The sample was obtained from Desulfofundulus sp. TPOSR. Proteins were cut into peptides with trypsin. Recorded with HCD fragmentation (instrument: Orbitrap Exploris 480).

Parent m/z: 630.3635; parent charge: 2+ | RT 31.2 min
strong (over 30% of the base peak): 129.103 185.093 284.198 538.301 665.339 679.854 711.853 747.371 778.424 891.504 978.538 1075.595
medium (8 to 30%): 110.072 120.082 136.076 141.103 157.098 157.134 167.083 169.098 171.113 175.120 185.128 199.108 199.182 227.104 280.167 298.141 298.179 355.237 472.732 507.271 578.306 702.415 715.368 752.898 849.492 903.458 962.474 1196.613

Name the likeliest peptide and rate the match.
1. IAPSILSANFAR (prob. 99%)

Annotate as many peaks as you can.
- 120.082: immonium F
- 141.103: int AP-CO
- 157.098: int PS-CO
- 157.134: a2
- 167.083: int PS-H2O
- 169.098: int AP
- 175.120: y1
- 185.093: int PS
- 185.128: b2
- 280.167: int PSI-H2O
- 298.179: int PSI
- 507.271: y4
- 538.301: y10++
- 578.306: y5
- 665.339: y6
- 778.424: y7
- 849.492: b9-H2O
- 891.504: y8
- 978.538: y9
- 1075.595: y10

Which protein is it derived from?
Ribulose-phosphate 3-epimerase (rpe, A0A1M6BNN0, Desulfofundulus thermosubterraneus), residues 4 to 15.